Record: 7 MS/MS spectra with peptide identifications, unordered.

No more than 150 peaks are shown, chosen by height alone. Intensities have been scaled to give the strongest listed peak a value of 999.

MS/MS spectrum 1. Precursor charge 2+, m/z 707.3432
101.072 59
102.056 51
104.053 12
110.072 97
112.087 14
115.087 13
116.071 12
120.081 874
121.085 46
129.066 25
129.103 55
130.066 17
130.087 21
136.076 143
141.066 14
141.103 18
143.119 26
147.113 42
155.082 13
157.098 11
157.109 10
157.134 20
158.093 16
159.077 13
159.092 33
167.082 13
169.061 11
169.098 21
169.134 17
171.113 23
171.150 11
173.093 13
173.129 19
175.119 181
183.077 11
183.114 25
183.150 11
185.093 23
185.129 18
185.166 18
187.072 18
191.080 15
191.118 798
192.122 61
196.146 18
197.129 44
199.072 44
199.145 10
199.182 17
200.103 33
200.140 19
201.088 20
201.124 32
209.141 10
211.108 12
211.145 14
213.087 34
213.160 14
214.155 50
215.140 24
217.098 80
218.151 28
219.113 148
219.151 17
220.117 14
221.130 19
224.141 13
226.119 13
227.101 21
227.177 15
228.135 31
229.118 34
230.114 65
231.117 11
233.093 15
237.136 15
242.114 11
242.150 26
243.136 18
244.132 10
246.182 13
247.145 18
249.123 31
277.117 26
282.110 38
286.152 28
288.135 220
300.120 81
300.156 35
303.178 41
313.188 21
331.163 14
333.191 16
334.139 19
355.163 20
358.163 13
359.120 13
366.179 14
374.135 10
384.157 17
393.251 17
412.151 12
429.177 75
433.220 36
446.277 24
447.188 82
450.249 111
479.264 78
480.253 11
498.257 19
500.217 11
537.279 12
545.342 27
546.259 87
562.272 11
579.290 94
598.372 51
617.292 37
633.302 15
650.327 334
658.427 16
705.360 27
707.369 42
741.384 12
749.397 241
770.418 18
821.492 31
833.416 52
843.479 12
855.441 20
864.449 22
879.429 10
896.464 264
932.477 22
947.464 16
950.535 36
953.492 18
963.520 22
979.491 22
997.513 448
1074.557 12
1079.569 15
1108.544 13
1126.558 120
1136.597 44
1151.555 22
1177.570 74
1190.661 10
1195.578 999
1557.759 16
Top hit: TWFAGLFATEDR
Certainty: 0.90
Other possibilities: none
Elemental formula: C66H92N16O19; Precursor mass error: -0.4 ppm; Explained intensity: 19%; Residues the ladder does not order: T1-W2, A4-D11
Assigned peaks:
175.12: y1
979.49: y9
1126.56: y10
288.14: b2
157.11: y1-H2O
158.09: y1-NH3
833.42: y7-H2O
1108.54: y10-H2O
102.06: imm. E
112.09: imm. R-NH3
120.08: imm. F
159.09: imm. W
121.09: imm. F isotope

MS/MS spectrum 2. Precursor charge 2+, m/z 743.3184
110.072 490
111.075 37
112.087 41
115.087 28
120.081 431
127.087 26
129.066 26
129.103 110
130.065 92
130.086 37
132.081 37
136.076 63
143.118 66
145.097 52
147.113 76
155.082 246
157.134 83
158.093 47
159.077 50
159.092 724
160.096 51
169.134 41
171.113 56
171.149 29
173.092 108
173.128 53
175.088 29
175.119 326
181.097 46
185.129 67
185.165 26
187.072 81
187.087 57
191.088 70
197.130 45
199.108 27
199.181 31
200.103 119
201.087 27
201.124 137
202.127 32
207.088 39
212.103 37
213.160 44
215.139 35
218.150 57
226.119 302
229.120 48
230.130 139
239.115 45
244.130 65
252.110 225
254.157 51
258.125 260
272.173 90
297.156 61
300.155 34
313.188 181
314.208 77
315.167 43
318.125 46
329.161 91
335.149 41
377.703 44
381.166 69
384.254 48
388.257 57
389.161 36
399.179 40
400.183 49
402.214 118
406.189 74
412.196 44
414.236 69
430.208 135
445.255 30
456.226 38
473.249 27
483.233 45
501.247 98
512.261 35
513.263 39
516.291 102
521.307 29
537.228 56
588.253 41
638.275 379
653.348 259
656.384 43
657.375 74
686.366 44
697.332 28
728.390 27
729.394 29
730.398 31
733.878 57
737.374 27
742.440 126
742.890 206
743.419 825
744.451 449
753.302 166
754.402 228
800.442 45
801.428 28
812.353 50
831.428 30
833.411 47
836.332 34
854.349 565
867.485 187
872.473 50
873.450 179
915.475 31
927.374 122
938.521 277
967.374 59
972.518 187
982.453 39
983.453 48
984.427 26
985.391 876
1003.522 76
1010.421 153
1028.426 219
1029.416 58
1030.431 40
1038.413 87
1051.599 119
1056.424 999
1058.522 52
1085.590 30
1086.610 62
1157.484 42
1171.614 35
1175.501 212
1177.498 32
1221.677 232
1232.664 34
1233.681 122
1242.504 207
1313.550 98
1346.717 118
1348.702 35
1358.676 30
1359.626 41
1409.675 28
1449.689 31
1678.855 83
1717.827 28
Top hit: ATAWAMTDTMAC[Carbamidomethyl]R
Certainty: 0.99
Other possibilities: none
Elemental formula: C60H96N18O20S3; Precursor mass error: +0.8 ppm; Explained intensity: 40%; Residues the ladder does not order: A1-T2
Assigned peaks:
175.12: y1
335.15: y2
406.19: y3
537.23: y4
638.28: y5
753.30: y6
854.35: y7
985.39: y8
1056.42: y9
1242.50: y10
1313.55: y11
173.09: b2
244.13: b3
430.21: b4
501.25: b5
158.09: y1-NH3
318.13: y2-NH3
389.16: y3-NH3
836.33: y7-H2O
967.37: y8-H2O
1038.41: y9-H2O
155.08: b2-H2O
226.12: b3-H2O
412.20: b4-H2O
483.23: b5-H2O
145.10: a2
402.21: a4
473.25: a5
230.13: internal AW-CO
258.13: internal AW
329.16: internal AWA
112.09: imm. R-NH3
159.09: imm. W
160.10: imm. W isotope

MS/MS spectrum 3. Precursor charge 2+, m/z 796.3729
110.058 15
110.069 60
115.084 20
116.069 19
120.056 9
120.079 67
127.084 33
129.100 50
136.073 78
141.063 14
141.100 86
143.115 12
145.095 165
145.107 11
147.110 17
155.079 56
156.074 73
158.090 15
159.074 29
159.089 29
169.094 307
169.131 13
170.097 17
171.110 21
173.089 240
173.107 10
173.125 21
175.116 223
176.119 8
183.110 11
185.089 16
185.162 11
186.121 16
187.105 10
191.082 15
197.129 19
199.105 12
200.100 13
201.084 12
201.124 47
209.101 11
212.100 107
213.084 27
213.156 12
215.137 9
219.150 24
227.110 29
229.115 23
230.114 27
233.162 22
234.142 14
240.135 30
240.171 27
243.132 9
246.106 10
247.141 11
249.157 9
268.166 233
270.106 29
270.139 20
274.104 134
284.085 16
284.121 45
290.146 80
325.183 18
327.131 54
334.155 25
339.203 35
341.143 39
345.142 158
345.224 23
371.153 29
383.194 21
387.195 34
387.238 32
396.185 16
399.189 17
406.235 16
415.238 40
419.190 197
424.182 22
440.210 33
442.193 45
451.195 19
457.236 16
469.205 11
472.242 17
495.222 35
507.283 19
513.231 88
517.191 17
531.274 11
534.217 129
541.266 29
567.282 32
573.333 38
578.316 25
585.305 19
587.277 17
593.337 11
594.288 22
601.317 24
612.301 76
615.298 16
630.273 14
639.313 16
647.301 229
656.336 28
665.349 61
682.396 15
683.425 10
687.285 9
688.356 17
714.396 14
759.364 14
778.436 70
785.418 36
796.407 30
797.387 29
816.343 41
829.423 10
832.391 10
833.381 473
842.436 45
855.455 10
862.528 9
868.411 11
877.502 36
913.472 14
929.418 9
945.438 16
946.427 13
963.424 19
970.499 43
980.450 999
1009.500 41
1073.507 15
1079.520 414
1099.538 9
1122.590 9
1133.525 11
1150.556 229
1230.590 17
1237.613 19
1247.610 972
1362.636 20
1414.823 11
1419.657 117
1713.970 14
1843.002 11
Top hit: ATGDPAVFWLDEDR
Certainty: 0.99
Other possibilities: none
Elemental formula: C71H102N18O24; Precursor mass error: -0.1 ppm; Explained intensity: 58%; Residues the ladder does not order: A1-T2, D13-R14
Assigned peaks:
290.15: y2
419.19: y3
534.22: y4
647.30: y5
833.38: y6
980.45: y7
1079.52: y8
1150.56: y9
1247.61: y10
1362.64: y11
1419.66: y12
230.11: b3
345.14: b4
442.19: b5
513.23: b6
612.30: b7
759.36: b8
517.19: y4-NH3
630.27: y5-NH3
963.42: y7-NH3
1133.53: y9-NH3
1230.59: y10-NH3
615.30: y10-H2O++
327.13: b4-H2O
424.18: b5-H2O
495.22: b6-H2O
594.29: b7-H2O
268.17: internal PAV
274.10: internal TGD
334.16: internal FW
383.19: internal DPAV
415.24: internal PAVF
601.32: internal PAVFW
714.40: internal PAVFWL

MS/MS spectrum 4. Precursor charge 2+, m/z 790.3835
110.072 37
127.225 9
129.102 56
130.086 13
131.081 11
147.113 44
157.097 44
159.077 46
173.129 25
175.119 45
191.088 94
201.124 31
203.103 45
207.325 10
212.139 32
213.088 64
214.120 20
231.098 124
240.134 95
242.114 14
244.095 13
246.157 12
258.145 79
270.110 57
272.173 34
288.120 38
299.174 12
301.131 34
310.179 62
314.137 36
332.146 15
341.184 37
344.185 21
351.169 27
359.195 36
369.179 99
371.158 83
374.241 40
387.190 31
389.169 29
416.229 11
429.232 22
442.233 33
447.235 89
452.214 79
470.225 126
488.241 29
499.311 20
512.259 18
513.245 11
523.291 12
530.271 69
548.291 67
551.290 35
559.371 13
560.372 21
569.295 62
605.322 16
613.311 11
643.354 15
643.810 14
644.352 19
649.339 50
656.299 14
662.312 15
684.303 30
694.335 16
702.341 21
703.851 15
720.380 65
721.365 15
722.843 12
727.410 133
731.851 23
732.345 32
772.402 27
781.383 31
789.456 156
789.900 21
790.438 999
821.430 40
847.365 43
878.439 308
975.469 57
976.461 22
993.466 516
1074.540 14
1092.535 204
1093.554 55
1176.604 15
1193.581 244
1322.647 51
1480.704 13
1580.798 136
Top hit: VGTETVDGTATTHYK
Certainty: 0.99
Other possibilities: none
Elemental formula: C67H106N18O26; Precursor mass error: -0.1 ppm; Explained intensity: 56%; Residues the ladder does not order: none
Assigned peaks:
147.11: y1
310.18: y2
447.24: y3
548.29: y4
649.34: y5
720.38: y6
821.43: y7
878.44: y8
993.47: y9
1092.54: y10
1193.58: y11
1322.65: y12
1480.70: y14
157.10: b2
258.15: b3
387.19: b4
488.24: b5
702.34: b7
130.09: y1-NH3
530.27: y4-H2O
975.47: y9-H2O
1074.54: y10-H2O
731.85: y14-H2O++
732.35: y14-NH3++
240.13: b3-H2O
369.18: b4-H2O
470.23: b5-H2O
569.30: b6-H2O
129.10: a2
359.20: a4
781.38: prec-H2O++
131.08: internal GT-CO
159.08: internal GT
173.13: internal TV-CO
201.12: internal TV
203.10: internal TT
213.09: internal TE-H2O
231.10: internal TE
270.11: internal GTE-H2O
288.12: internal GTE
301.13: internal HY
314.14: internal TET-H2O
332.15: internal TET
389.17: internal GTET
110.07: imm. H

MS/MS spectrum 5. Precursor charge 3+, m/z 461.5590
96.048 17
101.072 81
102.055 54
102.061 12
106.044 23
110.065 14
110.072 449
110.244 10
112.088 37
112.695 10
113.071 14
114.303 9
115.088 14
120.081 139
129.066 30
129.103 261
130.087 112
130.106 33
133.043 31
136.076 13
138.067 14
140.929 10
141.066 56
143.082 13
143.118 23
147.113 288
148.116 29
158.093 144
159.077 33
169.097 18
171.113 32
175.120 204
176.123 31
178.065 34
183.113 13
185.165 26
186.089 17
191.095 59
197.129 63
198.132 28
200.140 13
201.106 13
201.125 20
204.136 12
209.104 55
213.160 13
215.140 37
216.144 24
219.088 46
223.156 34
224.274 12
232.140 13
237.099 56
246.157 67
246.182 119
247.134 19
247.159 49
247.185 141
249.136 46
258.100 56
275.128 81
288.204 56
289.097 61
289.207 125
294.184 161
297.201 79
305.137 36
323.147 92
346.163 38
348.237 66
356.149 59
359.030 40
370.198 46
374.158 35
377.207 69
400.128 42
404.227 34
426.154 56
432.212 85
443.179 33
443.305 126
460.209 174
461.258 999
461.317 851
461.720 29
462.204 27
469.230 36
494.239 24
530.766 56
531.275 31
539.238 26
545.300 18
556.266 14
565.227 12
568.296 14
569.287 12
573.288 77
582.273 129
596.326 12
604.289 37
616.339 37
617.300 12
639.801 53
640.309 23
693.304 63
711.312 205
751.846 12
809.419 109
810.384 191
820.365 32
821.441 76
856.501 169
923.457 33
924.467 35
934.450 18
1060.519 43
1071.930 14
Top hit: NAHHIVEC[Carbamidomethyl]QFK
Certainty: 0.99
Other possibilities: none
Elemental formula: C60H91N19O17S; Precursor mass error: -0.7 ppm; Explained intensity: 34%; Residues the ladder does not order: N1-A2, C8-Q9
Assigned peaks:
147.11: y1
294.18: y2
582.27: y4
711.31: y5
810.38: y6
923.46: y7
1060.52: y8
530.77: y8++
186.09: b2
323.15: b3
573.29: b5
129.10: y1-H2O
130.09: y1-NH3
404.23: y3-H2O
693.30: y5-H2O
305.14: b3-H2O
443.18: b4-NH3
556.27: b5-NH3
158.09: a2
346.16: internal AHH
101.07: imm. Q
102.06: imm. E
110.07: imm. H
120.08: imm. F
133.04: imm. C(cam)
130.11: y1-H2O isotope
148.12: y1 isotope
924.47: y7 isotope

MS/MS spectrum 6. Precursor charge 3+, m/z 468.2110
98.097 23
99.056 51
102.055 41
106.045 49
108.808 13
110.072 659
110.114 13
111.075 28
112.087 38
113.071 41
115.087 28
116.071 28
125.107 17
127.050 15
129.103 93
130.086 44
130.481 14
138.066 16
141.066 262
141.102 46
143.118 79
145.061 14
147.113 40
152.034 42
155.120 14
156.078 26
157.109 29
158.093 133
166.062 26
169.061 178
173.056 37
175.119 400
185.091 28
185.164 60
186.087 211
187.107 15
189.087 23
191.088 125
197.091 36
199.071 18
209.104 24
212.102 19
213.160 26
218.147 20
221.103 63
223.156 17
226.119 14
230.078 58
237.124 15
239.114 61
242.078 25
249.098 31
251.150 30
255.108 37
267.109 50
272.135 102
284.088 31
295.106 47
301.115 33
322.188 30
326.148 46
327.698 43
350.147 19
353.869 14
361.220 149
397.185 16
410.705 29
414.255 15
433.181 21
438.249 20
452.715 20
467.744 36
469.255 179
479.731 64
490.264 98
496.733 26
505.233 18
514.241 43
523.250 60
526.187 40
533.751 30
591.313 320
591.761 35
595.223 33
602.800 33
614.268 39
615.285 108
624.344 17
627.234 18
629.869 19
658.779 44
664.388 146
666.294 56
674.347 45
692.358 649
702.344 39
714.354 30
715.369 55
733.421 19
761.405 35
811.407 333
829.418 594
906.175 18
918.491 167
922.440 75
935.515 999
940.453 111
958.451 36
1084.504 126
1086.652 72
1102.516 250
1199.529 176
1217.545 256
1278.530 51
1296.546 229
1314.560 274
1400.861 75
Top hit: ANDGSEHTTESVR
Certainty: 0.99
Other possibilities: none
Elemental formula: C54H87N19O25; Precursor mass error: -0.6 ppm; Explained intensity: 55%; Residues the ladder does not order: S11-V12
Assigned peaks:
175.12: y1
361.22: y3
490.26: y4
591.31: y5
692.36: y6
829.42: y7
479.73: y8++
523.25: y9++
1102.52: y10
1217.55: y11
666.29: y12++
186.09: b2
301.12: b3
157.11: y1-H2O
237.12: y4-NH3++
674.35: y6-H2O
811.41: y7-H2O
940.45: y8-H2O
514.24: y9-H2O++
1084.50: y10-H2O
1199.53: y11-H2O
1314.56: y12-NH3
169.06: b2-NH3
284.09: b3-NH3
158.09: a2
127.05: internal GS-H2O
145.06: internal GS
173.06: internal DG
187.11: internal SV
221.10: internal HT-H2O
230.08: internal ND
239.11: internal HT
249.10: internal EH-H2O
267.11: internal EH
102.06: imm. E
110.07: imm. H
112.09: imm. R-NH3
111.08: imm. H isotope

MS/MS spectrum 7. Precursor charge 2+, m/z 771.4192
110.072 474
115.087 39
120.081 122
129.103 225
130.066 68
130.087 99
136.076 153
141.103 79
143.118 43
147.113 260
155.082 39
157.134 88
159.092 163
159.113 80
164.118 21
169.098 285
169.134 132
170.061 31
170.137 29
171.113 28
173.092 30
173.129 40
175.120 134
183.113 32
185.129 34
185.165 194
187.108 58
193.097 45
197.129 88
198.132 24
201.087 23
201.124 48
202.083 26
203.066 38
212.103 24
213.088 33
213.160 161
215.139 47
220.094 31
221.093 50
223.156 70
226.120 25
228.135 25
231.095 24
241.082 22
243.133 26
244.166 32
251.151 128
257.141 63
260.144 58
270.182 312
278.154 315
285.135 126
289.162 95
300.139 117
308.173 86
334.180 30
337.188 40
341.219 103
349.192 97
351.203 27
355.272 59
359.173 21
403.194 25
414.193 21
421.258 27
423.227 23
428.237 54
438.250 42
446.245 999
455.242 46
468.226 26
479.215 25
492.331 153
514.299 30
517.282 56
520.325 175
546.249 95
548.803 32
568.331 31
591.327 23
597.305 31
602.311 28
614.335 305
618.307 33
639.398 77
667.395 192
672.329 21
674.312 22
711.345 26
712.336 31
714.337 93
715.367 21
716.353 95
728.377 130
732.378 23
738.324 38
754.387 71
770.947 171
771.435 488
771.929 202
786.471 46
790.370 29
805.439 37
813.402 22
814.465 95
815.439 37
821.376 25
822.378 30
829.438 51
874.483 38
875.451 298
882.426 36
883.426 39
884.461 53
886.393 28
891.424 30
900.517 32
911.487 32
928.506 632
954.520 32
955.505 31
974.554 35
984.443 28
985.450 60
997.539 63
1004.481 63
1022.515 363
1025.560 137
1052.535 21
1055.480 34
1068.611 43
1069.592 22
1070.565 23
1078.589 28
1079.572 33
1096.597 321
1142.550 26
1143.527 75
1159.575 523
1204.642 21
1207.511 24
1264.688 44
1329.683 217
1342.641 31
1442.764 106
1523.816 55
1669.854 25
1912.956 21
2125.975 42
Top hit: VLGLHFFNPAPAMK
Certainty: 0.99
Other possibilities: none
Elemental formula: C74H112N18O16S; Precursor mass error: +0.9 ppm; Explained intensity: 64%; Residues the ladder does not order: none
Assigned peaks:
147.11: y1
278.15: y2
349.19: y3
446.25: y4
517.28: y5
614.34: y6
728.38: y7
875.45: y8
1022.52: y9
1159.58: y10
1329.68: y12
1442.76: y13
213.16: b2
270.18: b3
520.33: b5
667.40: b6
814.47: b7
928.51: b8
1025.56: b9
1096.60: b10
548.80: b10++
1264.69: b12
129.10: y1-H2O
130.09: y1-NH3
260.14: y2-H2O
428.24: y4-H2O
597.31: y6-NH3
711.35: y7-NH3
1142.55: y10-NH3
911.49: b8-NH3
1078.59: b10-H2O
1079.57: b10-NH3
185.17: a2
492.33: a5
639.40: a6
786.47: a7
900.52: a8
141.10: internal PA-CO
143.12: internal LG-CO
169.10: internal PA
171.11: internal LG
212.10: internal NP
223.16: internal LH-CO
251.15: internal LH
257.14: internal HF-CO
285.14: internal HF
300.14: internal PAM
308.17: internal GLH
337.19: internal PAPA
359.17: internal FNP
421.26: internal LGLH
455.24: internal GLHF
468.23: internal PAPAM
546.25: internal HFFN
110.07: imm. H
120.08: imm. F

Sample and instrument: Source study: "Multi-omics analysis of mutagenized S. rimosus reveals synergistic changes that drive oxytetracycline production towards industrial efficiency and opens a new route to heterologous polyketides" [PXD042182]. Sampled organism(s): Streptomyces rimosus subsp. rimosus. Digest: trypsin. Instrument | Q Exactive HF. Charge deconvolution was applied to those fragments whose charge was readable.